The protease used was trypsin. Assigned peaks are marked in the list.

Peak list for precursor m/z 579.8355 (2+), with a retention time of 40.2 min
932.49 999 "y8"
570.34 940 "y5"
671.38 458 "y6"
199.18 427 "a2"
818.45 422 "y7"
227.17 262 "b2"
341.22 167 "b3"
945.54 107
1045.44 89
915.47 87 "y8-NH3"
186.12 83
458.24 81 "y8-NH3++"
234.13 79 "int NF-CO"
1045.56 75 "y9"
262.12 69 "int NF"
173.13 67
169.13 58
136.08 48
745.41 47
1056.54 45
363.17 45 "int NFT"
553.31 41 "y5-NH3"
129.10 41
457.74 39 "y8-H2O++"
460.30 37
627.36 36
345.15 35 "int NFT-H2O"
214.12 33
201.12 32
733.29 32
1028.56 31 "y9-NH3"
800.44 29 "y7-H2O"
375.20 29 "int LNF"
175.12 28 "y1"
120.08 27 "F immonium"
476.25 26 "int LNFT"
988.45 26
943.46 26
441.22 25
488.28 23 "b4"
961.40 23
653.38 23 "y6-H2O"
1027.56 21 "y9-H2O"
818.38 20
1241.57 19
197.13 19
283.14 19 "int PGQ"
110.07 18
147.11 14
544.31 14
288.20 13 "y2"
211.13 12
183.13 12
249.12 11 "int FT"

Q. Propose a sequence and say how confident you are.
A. ILNFTPGQLR
Assignment confidence: confident

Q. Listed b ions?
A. b2, b3 and b4.